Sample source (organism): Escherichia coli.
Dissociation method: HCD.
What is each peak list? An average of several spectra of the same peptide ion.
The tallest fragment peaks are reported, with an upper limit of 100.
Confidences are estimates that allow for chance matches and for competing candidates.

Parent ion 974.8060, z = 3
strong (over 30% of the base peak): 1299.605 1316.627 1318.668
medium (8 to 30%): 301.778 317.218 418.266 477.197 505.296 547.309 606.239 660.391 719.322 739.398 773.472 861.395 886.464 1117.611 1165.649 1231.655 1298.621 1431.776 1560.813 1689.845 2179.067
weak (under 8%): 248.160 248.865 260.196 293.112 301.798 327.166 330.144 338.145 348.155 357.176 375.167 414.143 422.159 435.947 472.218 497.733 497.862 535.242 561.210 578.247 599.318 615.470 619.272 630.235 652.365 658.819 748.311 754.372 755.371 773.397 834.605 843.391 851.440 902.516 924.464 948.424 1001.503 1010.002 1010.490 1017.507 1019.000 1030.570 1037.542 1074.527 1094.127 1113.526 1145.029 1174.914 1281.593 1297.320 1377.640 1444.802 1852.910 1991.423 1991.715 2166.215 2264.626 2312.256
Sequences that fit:
* WAIHRAAPS(+79.97)YEELSNSQELLETGIK: 0.65
* WAIHRAAPSY(+79.97)EELSNSQELLETGIK: 0.30
Protein match: ATP synthase subunit beta (atpD, P0ABB4)
Position in protein: 108-132
Fragment annotation for the first candidate: y2 = 260.20; y3 = 317.22; internal NSQ = 330.14; y4 = 418.27; internal YEE = 422.16; internal YEEL = 535.24; y5 = 547.31; y6 = 660.39; y7 = 773.47; b8-NH3 = 886.46; y8 = 902.52; y18-H3PO4 2+ = 1010.00; y18-H3PO4 2+ M+1 = 1010.49; y9 = 1030.57; y10 = 1117.61; y11 = 1231.66; y12 = 1318.67; y13 = 1431.78; y14 = 1560.81; y15 = 1689.85; y16 = 1852.91